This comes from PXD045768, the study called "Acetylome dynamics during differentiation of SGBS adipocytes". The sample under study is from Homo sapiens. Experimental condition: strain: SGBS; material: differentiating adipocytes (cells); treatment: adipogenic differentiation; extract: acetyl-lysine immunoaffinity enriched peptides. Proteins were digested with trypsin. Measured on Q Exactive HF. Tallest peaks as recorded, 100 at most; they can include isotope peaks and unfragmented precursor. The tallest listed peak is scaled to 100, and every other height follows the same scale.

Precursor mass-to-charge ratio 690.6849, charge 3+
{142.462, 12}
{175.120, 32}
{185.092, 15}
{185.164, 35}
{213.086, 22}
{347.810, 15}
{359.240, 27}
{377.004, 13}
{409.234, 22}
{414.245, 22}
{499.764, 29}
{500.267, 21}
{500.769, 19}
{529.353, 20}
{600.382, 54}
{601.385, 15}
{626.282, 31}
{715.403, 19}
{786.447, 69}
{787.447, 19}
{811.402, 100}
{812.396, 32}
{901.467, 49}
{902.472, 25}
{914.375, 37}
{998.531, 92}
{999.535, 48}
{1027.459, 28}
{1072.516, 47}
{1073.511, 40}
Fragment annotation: 175.120: y1 | 185.092: PD-CO internal | 213.086: PD internal | 359.240: y3 | 414.245: b4 | 499.764: y9++ | 500.267: y9++ M+1 | 500.769: y9++ M+2 | 529.353: y4 | 600.382: y5 | 601.385: y5 M+1 | 715.403: y6 | 786.447: y7 | 787.447: y7 M+1 | 811.402: b8 | 901.467: y8 | 902.472: y8 M+1 | 998.531: y9 | 999.535: y9 M+1 | 1072.516: b10 | 1073.511: b10 M+1
What it could be: {"GTVRPANDFNPDADAK(+42.01)ALR": "99%"}
Elemental formula: C88H140N28O30; Share of listed intensity explained: 78%; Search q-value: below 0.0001; Protein match: Annexin A6 (ANXA6, P08133); Residues: 355-373